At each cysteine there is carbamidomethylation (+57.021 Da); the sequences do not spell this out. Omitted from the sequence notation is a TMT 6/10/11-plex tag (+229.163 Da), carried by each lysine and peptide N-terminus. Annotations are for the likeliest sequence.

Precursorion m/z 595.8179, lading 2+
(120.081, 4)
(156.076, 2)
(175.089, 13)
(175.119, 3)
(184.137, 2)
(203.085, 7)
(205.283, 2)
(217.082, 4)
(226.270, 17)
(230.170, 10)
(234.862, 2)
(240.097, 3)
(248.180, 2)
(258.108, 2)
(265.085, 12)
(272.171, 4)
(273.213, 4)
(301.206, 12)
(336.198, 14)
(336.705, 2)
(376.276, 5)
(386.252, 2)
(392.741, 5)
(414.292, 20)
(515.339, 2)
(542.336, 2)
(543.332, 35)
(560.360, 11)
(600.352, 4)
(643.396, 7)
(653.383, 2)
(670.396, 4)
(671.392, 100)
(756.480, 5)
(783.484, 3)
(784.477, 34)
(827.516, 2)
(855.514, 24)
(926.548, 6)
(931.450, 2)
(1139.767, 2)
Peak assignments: y2 (265.085), b1 (301.206), b2 (414.292), b3 (543.332), b4 (671.392), b5 (784.477), b6 (855.514), b7 (926.548), b4-H2O (653.383), a1 (273.213), a3 (515.339), a4 (643.396), a5 (756.480), a6 (827.516), internal AM-CO (175.089), internal AM (203.085), internal EQ-H2O (240.097), internal EQ (258.108), whole tag (230.170)
Best candidate: AIEQLAAMD [99%]
Modifications: only the fixed ones
Molecular formula: C48[13C]4H88N11[15N]O17S
Calculated monoisotopic mass: 1189.6216 Da
Precursor error: -0.3 ppm
Share of listed intensity explained: 75%
Bonds covered: 7 of 8
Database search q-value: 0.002
From protein: Baculoviral IAP repeat-containing protein 5 (BIRC5, O15392)
Location: 134-142
Taxon: Homo sapiens
Neutral mass: 1189.621 Da
Residues the ladder does not order: M8-D9

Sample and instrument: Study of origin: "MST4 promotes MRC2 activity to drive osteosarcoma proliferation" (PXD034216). The sample was sourced from Homo sapiens. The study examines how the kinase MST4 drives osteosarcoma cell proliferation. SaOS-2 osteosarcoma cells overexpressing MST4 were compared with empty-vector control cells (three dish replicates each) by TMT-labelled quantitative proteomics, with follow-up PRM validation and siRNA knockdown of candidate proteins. enzyme=trypsin. Instrument: Orbitrap Fusion, HCD.